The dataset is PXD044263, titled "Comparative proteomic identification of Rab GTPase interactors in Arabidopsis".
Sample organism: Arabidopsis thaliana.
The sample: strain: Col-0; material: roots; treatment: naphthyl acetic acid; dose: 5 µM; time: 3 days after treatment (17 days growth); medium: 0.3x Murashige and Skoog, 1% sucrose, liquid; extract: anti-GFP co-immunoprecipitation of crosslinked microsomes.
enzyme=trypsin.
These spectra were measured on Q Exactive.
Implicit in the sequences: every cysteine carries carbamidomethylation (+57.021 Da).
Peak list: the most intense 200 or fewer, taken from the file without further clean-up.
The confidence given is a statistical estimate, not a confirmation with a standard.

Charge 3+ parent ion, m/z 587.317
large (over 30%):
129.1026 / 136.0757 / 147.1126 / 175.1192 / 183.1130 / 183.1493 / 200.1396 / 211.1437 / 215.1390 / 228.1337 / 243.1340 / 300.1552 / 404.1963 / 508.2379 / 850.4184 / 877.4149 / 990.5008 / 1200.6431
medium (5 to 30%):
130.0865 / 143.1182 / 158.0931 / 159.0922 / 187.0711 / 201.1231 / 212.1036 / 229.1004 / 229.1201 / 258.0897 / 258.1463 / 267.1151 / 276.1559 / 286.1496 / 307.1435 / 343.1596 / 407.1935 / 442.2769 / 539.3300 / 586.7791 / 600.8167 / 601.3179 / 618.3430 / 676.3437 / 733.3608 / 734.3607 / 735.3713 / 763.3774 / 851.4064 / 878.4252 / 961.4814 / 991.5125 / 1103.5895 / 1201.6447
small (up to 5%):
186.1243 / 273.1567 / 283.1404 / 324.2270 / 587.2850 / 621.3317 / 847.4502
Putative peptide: IEGLFPILNSSGKPCK - 0.99
Modified residues: only the fixed ones
Theoretical neutral mass: 1758.9338 Da
Identified fragments: 147.11: y1; 307.14: y2; 404.20: y3; 676.34: y6; 763.38: y7; 877.41: y8; 990.50: y9; 1103.59: y10; 1200.64: y11; 243.13: b2; 300.16: b3; 129.10: y1-18; 130.09: y1-17; 215.14: a2; 273.16: int SGK; 324.23: int PIL; 878.43: y8 iso1; 991.51: y9 iso1; 1201.64: y11 iso1